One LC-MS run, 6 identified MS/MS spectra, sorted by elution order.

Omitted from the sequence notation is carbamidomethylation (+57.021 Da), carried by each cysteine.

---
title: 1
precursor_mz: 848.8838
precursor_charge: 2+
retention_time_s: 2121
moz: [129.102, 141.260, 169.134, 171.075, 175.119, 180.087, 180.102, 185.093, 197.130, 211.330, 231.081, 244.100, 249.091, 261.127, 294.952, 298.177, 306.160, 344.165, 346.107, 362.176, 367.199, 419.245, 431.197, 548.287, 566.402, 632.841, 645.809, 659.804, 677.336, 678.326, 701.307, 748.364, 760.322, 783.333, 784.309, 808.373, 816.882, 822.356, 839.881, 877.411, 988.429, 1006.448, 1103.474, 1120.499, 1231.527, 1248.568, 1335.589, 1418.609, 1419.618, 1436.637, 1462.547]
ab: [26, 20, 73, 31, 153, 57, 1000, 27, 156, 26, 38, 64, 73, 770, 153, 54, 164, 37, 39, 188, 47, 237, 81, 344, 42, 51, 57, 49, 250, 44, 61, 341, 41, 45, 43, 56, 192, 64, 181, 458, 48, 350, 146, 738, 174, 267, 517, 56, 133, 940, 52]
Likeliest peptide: IM(ox)TSQNEEAEELMR - 0.99
Observed mass: 1695.753 Da
Peak annotations: 1436.64 y12; 261.13 b2; 1120.50 y9; 1335.59 y11; 877.41 y7; 1006.45 y8; 548.29 y4; 748.36 y6; 1248.57 y10; 677.34 y5; 419.25 y3; 816.88 precursor-CH4SO²⁺; 362.18 b3; 839.88 precursor-H2O²⁺; 1231.53 y10-NH3; 306.16 y2; 197.13 b2-CH4SO; 175.12 y1; 1103.47 y9-NH3; 1419.62 y12-NH3; 431.20 b4-H2O; 249.09 int. M(ox)T; 298.18 b3-CH4SO; 783.33 y13-H2O²⁺; 231.08 int. M(ox)T-H2O; 344.17 b3-H2O

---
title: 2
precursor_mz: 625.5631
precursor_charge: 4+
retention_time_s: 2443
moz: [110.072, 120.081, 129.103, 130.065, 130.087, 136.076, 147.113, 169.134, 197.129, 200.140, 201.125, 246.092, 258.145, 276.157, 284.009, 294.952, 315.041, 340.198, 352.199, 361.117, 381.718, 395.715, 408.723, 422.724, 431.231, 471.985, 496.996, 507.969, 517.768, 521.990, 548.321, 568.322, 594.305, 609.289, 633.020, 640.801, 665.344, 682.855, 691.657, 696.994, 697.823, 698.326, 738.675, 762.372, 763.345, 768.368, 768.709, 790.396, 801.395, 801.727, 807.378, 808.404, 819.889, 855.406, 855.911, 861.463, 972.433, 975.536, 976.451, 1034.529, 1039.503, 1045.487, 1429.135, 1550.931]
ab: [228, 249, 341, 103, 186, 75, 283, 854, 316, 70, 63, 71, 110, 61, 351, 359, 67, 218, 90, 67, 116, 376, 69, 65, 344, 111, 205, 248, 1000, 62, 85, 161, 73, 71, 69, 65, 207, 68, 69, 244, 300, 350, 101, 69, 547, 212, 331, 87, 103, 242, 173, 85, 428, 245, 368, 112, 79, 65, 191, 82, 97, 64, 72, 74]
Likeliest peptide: PVTLHNQALMNMDARPTEGFEK - 0.99
Observed mass: 2498.223 Da
Peak annotations: 517.77 y9²⁺; 169.13 a2; 763.35 y13²⁺; 819.89 y14²⁺; 395.72 b7²⁺; 855.91 y15²⁺ 13C; 698.33 y12²⁺ 13C; 431.23 b8²⁺; 129.10 y1-H2O; 768.71 y20³⁺ 13C; 197.13 b2; 697.82 y12²⁺; 147.11 y1; 120.08 F immonium; 855.41 y15²⁺; 696.99 y18³⁺; 801.73 y21³⁺ 13C; 110.07 H immonium; 768.37 y20³⁺; 976.45 y17²⁺; 130.09 y1-NH3; 861.46 b8; 258.15 y2-H2O; 801.40 y21³⁺; 352.20 int. TLH; 548.32 b5; 1034.53 y9; 609.29 y5; 246.09 int. MN; 361.12 int. NMD; 640.80 y11²⁺; 422.72 b8-NH3²⁺; 201.13 int. VT; 276.16 y2

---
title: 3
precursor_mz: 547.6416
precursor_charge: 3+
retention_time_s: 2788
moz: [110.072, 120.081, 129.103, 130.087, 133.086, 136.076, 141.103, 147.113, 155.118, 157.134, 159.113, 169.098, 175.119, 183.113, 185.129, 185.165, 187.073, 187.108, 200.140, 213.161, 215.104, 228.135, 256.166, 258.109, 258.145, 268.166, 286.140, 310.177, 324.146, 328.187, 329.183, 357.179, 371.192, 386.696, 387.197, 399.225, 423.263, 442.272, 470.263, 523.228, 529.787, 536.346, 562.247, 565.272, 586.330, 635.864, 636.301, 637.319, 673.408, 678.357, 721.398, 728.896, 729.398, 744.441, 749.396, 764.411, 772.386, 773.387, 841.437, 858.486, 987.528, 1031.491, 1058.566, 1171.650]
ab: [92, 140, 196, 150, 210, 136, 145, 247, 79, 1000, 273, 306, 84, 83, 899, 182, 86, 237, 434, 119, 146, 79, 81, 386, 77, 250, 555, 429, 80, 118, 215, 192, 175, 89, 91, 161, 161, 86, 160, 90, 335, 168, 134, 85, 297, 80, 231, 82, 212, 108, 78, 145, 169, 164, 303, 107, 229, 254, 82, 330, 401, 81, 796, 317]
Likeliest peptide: LAADVLAENAHLIYK - 0.99
Observed mass: 1639.903 Da
Peak annotations: 157.13 a2; 185.13 b2; 1058.57 y9; 286.14 int. ADV; 310.18 y2; 987.53 y8; 258.11 int. AAD; 529.79 y9²⁺; 858.49 y7; 1171.65 y10; 586.33 y10²⁺; 147.11 y1; 187.11 int. DV-CO; 673.41 y5; 129.10 y1-H2O; 357.18 int. AADV; 185.17 int. VL-CO; 371.19 b4; 729.40 y13²⁺ 13C; 536.35 y4; 744.44 y6; 399.23 int. ADVL; 423.26 y3; 470.26 b5; 130.09 y1-NH3; 215.10 int. DV; 728.90 y13²⁺; 136.08 Y immonium; 213.16 int. VL; 328.19 int. DVL; 764.41 y14²⁺; 110.07 H immonium; 187.07 int. AD; 256.17 b3; 635.86 y11²⁺

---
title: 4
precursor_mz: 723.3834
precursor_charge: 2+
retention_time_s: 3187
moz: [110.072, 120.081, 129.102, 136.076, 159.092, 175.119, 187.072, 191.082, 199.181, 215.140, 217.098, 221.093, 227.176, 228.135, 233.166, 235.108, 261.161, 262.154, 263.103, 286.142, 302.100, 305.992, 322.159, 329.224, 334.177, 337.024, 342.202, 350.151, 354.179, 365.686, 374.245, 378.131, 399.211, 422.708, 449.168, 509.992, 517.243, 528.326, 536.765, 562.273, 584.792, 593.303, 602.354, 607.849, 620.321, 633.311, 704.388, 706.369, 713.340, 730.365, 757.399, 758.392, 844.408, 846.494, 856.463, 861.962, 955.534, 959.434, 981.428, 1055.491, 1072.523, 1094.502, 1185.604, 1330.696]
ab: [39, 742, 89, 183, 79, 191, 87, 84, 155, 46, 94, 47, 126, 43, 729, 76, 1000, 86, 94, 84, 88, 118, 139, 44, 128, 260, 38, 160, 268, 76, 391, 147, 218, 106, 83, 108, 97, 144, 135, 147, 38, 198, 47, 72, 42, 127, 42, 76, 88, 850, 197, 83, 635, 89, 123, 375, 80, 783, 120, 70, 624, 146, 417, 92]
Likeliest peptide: FLLLDNPAYHSR - 0.99
Observed mass: 1444.752 Da
Peak annotations: 261.16 b2; 730.37 y6; 959.43 y8; 120.08 F immonium; 233.17 a2; 844.41 y7; 1072.52 y9; 1185.60 y10; 374.25 b3; 399.21 y3; 593.30 y10²⁺; 175.12 y1; 136.08 Y immonium; 199.18 int. LL-CO; 562.27 y4; 536.77 y9²⁺; 633.31 y5; 227.18 int. LL; 422.71 y7²⁺; 713.34 y6-NH3; 262.15 y2; 365.69 y6²⁺; 235.11 int. AY; 1055.49 y9-NH3; 602.35 b5; 110.07 H immonium; 342.20 int. LLD; 584.79 y10-NH3²⁺

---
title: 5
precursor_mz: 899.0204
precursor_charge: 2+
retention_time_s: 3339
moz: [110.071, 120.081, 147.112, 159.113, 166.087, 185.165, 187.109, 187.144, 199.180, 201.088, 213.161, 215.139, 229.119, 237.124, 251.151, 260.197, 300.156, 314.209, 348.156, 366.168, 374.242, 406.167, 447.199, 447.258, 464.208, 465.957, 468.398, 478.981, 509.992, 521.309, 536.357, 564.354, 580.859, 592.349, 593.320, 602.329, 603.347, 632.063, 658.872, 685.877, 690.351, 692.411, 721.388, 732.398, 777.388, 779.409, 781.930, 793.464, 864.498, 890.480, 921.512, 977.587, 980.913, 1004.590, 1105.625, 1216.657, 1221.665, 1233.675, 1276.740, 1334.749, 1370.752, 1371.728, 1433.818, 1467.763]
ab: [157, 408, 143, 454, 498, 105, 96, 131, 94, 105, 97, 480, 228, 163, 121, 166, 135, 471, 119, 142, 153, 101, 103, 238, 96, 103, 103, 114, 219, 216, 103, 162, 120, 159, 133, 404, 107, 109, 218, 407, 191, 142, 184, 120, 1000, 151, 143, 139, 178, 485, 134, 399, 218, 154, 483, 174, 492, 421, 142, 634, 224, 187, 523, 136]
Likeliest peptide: TLVLHQTALVEAFNLK - 0.99
Observed mass: 1796.026 Da
Peak annotations: 1105.63 y10; 215.14 b2; 314.21 b3; 1233.68 y11; 120.08 F immonium; 685.88 y12²⁺; 977.59 b9; 1370.75 y12; 521.31 y4; 721.39 y6; 864.50 b8; 1216.66 y11-NH3; 260.20 y2; 564.35 b5; 592.35 y5; 110.07 H immonium; 1004.59 y9; 374.24 y3; 147.11 y1; 692.41 b6; 1276.74 b12; 793.46 b7; 300.16 int. VEA; 187.14 a2; 348.16 int. EAF; 603.35 b11²⁺; 536.36 a5

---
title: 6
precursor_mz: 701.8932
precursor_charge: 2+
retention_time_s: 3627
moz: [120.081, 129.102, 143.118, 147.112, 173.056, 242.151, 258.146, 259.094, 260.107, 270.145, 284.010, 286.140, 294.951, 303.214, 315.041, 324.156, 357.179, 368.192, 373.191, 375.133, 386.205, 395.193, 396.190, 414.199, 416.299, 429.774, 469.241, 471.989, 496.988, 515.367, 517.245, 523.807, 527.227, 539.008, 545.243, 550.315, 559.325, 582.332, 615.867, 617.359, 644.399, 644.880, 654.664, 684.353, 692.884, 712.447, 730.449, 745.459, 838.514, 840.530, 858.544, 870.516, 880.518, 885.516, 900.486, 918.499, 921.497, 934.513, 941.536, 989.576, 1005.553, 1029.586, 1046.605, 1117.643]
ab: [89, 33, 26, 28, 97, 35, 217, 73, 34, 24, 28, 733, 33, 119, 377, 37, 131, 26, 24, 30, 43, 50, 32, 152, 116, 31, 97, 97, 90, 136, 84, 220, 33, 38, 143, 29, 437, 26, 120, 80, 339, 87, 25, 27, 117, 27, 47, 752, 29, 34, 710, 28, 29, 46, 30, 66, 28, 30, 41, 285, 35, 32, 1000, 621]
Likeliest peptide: DGLAGMLTEVLRK - 0.99
Observed mass: 1401.772 Da
Peak annotations: 1046.61 y9; 745.46 y6; 286.14 b3; 858.54 y7; 1117.64 y10; 559.33 y10²⁺; 989.58 y8; 523.81 y9²⁺; 258.15 a3; 414.20 b5; 545.24 b6; 515.37 y4; 357.18 b4; 615.87 y11²⁺; 303.21 y2; 692.88 precursor-H2O²⁺; 416.30 y3; 173.06 b2; 517.25 a6; 386.21 a5; 242.15 int. GLA; 840.53 y7-H2O; 260.11 int. AGM; 527.23 b6-H2O; 129.10 y1-H2O; 396.19 b5-H2O; 1029.59 y9-NH3; 429.77 y7²⁺; 550.32 y10-H2O²⁺; 147.11 y1; 373.19 int. LAGM

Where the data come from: The material is from Homo sapiens. MS/MS fragmentation: HCD.